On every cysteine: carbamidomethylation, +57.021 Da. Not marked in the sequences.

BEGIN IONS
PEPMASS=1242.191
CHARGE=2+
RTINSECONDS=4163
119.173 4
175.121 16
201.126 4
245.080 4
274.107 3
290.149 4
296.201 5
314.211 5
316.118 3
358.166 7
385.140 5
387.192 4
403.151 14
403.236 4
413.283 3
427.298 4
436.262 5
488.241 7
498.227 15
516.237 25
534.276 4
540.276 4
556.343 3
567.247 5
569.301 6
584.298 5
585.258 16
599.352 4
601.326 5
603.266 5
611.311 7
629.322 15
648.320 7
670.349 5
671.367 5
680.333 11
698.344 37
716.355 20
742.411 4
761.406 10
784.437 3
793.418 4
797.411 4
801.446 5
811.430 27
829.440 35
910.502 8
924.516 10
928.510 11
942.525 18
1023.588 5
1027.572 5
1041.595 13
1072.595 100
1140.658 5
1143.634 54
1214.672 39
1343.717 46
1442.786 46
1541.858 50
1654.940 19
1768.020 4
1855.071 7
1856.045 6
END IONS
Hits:
1. ISADEISLIVVEAAPTILNMLDR: 0.99
Intensity explained: 85%
Cleavages seen: 18 of 22
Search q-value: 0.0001
Source protein: NADH:ubiquinone reductase (non-electrogenic) (RAK27_12665, A0AAW9KBH1)
Protein positions: 192-214
Order not shown by the fragments: I1-S2, A3-D4, P15-I17
Peak labels: y(9) 1072.595; y(10) 1143.634; y(14) 1541.858; y(12) 1343.717; y(13) 1442.786; y(11) 1214.672; b(7)-H2O 698.344; b(8) 829.440; b(8)-H2O 811.430; b(5) 516.237; b(7) 716.355; y(15) 1654.940; b(9) 942.525; y(1) 175.121; b(5)-H2O 498.227; b(6) 629.322; int. SADE 403.151; b(10) 1041.595; y(6) 761.406; b(9)-H2O 924.516; y(17) 1855.071; y(5) 648.320; b(6)-H2O 611.311; int. DEI 358.166; a(5) 488.241; b(10)-H2O 1023.588; b(11) 1140.658; int. ISL 314.211; a(8) 801.446; a(6) 601.326; int. ISL-H2O 296.201; b(4) 387.192; int. DE 245.080; y(16) 1768.020; y(2) 290.149; int. ISLI 427.298; y(4) 534.276; y(3) 403.236; b(2) 201.126; int. ADE 316.118; int. SAD 274.107; int. SLIV 413.283

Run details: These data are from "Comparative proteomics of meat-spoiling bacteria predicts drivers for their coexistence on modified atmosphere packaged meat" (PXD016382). Sample conditions: material: bacterial cells; medium: meat simulation medium; time: exponential growth phase. Peptides were generated by digestion with trypsin. Recorded with HCD fragmentation (instrument: Q Exactive HF-X).